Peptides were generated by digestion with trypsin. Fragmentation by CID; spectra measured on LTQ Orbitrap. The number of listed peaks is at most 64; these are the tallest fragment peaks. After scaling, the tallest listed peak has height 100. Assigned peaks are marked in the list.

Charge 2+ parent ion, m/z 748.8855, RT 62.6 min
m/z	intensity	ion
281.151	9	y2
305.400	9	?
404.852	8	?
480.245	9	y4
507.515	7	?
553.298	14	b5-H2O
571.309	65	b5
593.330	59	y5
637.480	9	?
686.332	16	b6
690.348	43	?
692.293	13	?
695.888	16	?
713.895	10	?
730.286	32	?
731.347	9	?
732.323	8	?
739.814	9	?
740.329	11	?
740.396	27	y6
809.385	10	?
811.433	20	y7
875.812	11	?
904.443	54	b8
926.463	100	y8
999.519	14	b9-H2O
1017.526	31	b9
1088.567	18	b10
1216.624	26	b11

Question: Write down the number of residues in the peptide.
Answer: 13 residues in total.

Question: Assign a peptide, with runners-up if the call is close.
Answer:
- SIEQIDAFLAQYV - 0.99

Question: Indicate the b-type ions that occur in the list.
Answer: b5, b6, b8, b9, b10 and b11.

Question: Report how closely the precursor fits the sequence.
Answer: Computed m/z 748.8852, giving +0.4 ppm error.

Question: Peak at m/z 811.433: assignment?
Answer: m/z 811.433, ion y7, the last 7 residues (AFLAQYV), charge 1+.

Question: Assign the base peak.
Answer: m/z: 926.463 | Ion: y8 | Description: the last 8 residues (DAFLAQYV), charge 1+